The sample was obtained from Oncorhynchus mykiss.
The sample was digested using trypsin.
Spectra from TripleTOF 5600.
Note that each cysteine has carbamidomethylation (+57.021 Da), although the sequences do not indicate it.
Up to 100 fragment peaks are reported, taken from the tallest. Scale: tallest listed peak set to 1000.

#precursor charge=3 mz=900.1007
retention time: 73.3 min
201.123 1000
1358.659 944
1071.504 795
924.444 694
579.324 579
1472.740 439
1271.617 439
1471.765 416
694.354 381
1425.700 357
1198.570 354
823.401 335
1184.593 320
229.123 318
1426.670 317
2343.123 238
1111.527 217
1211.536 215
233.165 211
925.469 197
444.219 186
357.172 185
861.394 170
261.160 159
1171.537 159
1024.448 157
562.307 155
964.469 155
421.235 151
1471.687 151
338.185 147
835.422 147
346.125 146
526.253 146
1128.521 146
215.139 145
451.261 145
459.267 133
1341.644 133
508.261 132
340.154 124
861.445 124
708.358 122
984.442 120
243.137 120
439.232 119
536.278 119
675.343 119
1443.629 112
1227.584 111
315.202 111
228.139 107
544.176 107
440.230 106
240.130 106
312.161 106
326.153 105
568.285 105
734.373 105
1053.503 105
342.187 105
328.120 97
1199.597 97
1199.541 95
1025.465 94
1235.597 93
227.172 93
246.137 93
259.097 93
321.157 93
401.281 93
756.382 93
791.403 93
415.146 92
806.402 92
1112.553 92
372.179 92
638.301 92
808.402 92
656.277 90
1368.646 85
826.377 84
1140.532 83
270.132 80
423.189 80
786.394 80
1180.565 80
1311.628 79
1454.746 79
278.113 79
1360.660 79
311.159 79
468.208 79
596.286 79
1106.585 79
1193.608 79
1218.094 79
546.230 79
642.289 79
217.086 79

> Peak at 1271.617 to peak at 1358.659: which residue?
The observed gap, 87.042, agrees with the residue mass of serine (S), 87.032.

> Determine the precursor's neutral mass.
Mass (neutral) 2697.280 Da, computed as (m/z − 1.00728) × 3.

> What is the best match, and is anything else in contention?
DLQSSEELSTHLSSLFTEDQIYR
Certainty: confident

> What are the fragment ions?
201.12 -> a2; 233.17 -> LF-CO internal; 261.16 -> LF internal; 321.16 -> y2-NH3; 338.19 -> y2; 340.15 -> b3-NH3; 346.13 -> SEE internal; 357.17 -> b3; 372.18 -> EEL internal; 439.23 -> LSTH internal; 451.26 -> y3; 562.31 -> y4-NH3; 579.32 -> y4; 694.35 -> y5; 823.40 -> y6; 924.44 -> y7; 1053.50 -> y8-H2O; 1071.50 -> y8; 1184.59 -> y9; 1235.60 -> y21²⁺; 1271.62 -> y10; 1341.64 -> y11-NH3; 1358.66 -> y11; 1471.77 -> y12; 2343.12 -> b21-H2O

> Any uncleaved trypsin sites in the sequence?
None were missed.

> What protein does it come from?
Glucose-6-phosphate 1-dehydrogenase (g6pd, A0A8C7QQ44), residues 223 to 245 (not unique: other genes encoding it, 3).

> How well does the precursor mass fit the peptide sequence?
Since the calculated m/z is 900.0996, the error works out to +1.2 ppm.

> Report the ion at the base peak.
The identity of the m/z 201.123 peak is a2: the first 2 residues (DL), charge 1+, minus CO.